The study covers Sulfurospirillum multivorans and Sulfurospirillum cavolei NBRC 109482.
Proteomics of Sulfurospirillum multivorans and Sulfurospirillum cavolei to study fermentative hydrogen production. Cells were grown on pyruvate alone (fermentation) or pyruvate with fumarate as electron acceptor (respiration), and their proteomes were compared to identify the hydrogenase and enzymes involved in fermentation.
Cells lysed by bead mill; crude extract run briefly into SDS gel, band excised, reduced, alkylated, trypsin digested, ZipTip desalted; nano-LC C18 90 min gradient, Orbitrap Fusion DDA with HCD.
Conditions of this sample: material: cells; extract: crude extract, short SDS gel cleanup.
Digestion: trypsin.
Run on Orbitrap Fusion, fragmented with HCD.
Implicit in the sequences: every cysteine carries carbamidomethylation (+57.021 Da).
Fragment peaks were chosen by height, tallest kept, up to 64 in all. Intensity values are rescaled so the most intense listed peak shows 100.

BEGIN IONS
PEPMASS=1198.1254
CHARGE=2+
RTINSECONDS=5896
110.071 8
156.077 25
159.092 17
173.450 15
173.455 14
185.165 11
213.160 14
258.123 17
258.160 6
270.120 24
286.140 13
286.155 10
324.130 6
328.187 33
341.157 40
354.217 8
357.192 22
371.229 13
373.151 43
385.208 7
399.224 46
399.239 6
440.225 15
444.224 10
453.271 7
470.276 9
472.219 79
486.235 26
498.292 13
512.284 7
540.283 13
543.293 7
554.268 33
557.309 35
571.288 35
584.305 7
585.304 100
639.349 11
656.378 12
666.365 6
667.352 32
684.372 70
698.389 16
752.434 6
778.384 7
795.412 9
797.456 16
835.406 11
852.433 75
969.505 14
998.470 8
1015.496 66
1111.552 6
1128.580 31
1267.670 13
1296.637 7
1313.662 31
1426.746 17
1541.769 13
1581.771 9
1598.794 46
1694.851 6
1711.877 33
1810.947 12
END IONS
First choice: IVDAWVLGDLNALYGQLNVANH (prob. 0.99)
Modified residues: none; Formula: C109H167N29O32; Precursor error: +1.3 ppm; Backbone bonds with an ion: 19 of 21; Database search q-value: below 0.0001; Protein: Ester cyclase (SMUL_0457, A0AA86DX83); Protein positions: 116-137; Taxon: Sulfurospirillum multivorans; Order not fixed by the main ion series: I1-V2, N11-A12
Interpreted peaks:
585.30,b5
472.22,internal VDAW
852.43,y8
684.37,b6
1015.50,y9
1598.79,y15
399.22,b4
373.15,internal DAW
341.16,y3
557.31,a5
554.27,y5
1711.88,y16
328.19,b3
667.35,y6
1128.58,y10
1313.66,y12
156.08,y1
270.12,y2
357.19,internal AWV
159.09,imm W
258.12,internal AW
1426.75,y13
797.46,b7
440.23,y4
213.16,b2
969.51,b9
1541.77,y14
1267.67,b12
371.23,a4
286.14,internal VDA
1810.95,y17
656.38,a6
835.41,y8-NH3
185.17,a2
286.16,internal WV
470.28,internal AWVL
1581.77,y15-NH3
795.41,y7
998.47,y9-NH3
110.07,imm H
385.21,internal VLGD
778.38,y7-NH3
1296.64,y12-NH3
1111.55,y10-NH3
324.13,y3-NH3
258.16,internal WV-CO
399.24,internal WVL
666.37,b6-H2O
1694.85,y16-NH3